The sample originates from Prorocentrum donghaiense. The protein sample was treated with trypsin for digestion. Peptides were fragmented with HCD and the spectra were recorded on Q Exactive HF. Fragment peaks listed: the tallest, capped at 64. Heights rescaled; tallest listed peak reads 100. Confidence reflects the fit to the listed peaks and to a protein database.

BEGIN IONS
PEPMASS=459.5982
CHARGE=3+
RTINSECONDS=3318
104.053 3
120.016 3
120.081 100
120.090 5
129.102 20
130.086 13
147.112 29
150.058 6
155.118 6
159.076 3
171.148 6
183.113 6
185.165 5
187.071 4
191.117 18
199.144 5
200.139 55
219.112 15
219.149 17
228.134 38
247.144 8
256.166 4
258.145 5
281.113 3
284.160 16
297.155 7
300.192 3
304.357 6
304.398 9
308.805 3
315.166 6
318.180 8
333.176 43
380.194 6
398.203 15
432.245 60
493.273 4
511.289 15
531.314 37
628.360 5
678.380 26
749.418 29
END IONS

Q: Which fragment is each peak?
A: 147.112 = y1 +K, 333.176 = y3 +GE, 432.245 = y4 +V, 531.314 = y5 +V, 678.380 = y6 +F, 749.418 = y7 +A, 228.134 = b2 +NL, 315.166 = b3 +S, 628.360 = b6 +TLV, 129.102 = y1-H2O, 130.086 = y1-NH3, 258.145 = y2-H2O, 297.155 = b3-H2O, 398.203 = b4-H2O, 511.289 = b5-H2O, 200.139 = a2, 159.076 = internal GE-CO, 171.148 = internal VV-CO, 187.071 = internal GE, 191.117 = internal AF-CO, 199.144 = internal VV, 219.112 = internal AF, 219.149 = internal FV-CO, 247.144 = internal FV, 256.166 = internal VVG, 318.180 = internal VAF, 120.081 = immonium F

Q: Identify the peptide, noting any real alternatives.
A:
* NLSTLVAFVVGEK - very high